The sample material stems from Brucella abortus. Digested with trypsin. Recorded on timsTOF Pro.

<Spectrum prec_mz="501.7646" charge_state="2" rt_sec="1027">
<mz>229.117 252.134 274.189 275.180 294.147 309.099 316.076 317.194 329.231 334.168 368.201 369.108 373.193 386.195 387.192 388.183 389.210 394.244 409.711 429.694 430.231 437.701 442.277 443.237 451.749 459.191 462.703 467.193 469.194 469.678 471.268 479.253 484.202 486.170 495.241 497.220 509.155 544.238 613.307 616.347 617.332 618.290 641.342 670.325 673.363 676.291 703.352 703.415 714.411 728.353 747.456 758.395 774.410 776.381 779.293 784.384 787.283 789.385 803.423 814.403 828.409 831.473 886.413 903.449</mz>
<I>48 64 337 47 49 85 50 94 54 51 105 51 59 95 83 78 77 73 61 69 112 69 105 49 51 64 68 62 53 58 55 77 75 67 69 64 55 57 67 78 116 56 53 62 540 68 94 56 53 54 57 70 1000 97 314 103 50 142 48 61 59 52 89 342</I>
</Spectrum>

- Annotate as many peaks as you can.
  274.189 → y2 +VR
389.210 → y3 +D
616.347 → y5 +NI
673.363 → y6 +G
774.410 → y7 +T
903.449 → y8 +E
229.117 → b2 +VE
387.192 → b4 +TG
828.409 → b8
886.413 → y8-NH3
484.202 → b5-NH3

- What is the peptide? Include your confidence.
  1. VETGNIDVR | secure, 99%

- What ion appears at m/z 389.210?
  m/z 389.210 is identified as y3, representing the last 3 residues (DVR), charge 1+.